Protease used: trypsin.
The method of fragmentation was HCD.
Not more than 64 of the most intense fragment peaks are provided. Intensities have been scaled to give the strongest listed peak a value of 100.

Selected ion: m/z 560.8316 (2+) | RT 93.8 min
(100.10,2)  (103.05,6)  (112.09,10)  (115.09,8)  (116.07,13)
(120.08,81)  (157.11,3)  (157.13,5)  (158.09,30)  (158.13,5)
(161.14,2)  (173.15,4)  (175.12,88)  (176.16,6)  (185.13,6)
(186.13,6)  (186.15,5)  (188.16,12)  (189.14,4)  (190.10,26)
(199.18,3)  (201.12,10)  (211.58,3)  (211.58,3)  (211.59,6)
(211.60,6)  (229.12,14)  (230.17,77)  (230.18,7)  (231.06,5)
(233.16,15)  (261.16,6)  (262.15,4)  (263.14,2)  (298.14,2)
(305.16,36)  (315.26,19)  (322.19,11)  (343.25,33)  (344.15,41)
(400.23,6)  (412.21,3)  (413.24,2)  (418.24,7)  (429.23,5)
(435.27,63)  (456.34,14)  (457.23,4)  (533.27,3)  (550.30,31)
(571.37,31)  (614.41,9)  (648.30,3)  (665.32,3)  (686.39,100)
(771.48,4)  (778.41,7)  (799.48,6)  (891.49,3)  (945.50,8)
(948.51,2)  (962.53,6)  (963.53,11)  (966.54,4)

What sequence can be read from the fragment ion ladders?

For the precursor at m/z 560.8316 in charge state 2+, the neutral mass is 1119.649 Da.

Here is the y series, read from the C-terminus and starting from water plus a proton (19.018):
y1 175.12: +156.10 = R
y2 322.19: +147.07 = F
y3 435.27: +113.08 = L/I
y4 550.30: +115.03 = D
y5 665.32: +115.02 = D
y6 778.41: +113.09 = L/I
How far from the last y ion to MH+? 342.25 = L/I with the terminal +229.16

b series, read from the N-terminus, starting from a proton (1.007):
b1 343.25: +342.24 = L/I with the terminal +229.16
b2 456.34: +113.09 = L/I
b3 571.37: +115.03 = D
b4 686.39: +115.02 = D
b5 799.48: +113.09 = L/I
From the final b ion to the full peptide (MH+, water subtracted): 303.17 = a gap, perhaps F + R

The matched sequence, [+229.1629]-LLDDLFR, has a theoretical mass of 1119.649 Da. Note that the steps do not separate L from I.

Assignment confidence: 0.99
Peak assignments: imm. R-NH3 (112.09); imm. F (120.08); y1-H2O (157.11); y1-NH3 (158.09); y1 (175.12); internal-LD-CO (201.12); internal-LD (229.12); cleaved tag (230.17); internal-DD (231.06); internal-LF-CO (233.16); internal-LF (261.16); y2-NH3 (305.16); a1 (315.26); y2 (322.19); b1 (343.25); internal-LDD (344.15); y3-NH3 (418.24); y3 (435.27); b2 (456.34); internal-LDDL (457.23); y4-NH3 (533.27); y4 (550.30); b3 (571.37); y5-NH3 (648.30); y5 (665.32); b4 (686.39); a5 (771.48); y6 (778.41); b5 (799.48)